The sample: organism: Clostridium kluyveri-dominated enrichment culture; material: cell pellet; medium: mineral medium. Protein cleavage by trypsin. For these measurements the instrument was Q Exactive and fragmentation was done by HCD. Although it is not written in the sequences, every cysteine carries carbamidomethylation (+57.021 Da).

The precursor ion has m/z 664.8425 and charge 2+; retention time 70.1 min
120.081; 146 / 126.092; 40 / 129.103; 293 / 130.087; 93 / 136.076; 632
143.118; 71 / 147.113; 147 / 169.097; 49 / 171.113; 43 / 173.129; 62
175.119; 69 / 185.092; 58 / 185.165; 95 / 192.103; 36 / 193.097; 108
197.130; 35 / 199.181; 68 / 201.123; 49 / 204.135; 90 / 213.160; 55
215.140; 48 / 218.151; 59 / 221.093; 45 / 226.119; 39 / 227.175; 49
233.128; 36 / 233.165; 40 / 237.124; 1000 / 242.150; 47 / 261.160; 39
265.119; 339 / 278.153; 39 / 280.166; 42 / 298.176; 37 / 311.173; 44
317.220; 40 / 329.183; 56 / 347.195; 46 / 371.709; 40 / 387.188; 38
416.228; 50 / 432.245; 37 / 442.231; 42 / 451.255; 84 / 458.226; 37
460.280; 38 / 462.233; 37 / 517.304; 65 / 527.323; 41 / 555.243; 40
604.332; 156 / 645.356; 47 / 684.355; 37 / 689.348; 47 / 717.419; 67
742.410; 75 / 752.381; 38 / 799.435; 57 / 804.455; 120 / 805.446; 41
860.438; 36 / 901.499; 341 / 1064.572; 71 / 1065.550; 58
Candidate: TYYPSISGIEAK (confident)
Theoretical neutral mass: 1327.6660 Da | Intensity explained: 66% | Bonds covered: 10 of 11 | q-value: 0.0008 | Observed mass: 1327.670 Da | Order not shown by the fragments: T1-Y2
Fragment annotation: 147.113 y(1); 218.151 y(2); 347.195 y(3); 460.280 y(4); 517.304 y(5); 604.332 y(6); 717.419 y(7); 804.455 y(8); 901.499 y(9); 451.255 y(9)++; 1064.572 y(10); 265.119 b(2); 129.103 y(1)-H2O; 130.087 y(1)-NH3; 201.123 y(2)-NH3; 329.183 y(3)-H2O; 237.124 a(2); 143.118 internal GI-CO; 171.113 internal GI; 185.092 internal PS; 280.166 internal PSI-H2O; 298.176 internal PSI; 387.188 internal SGIE; 442.231 internal PSISG; 136.076 imm(Y)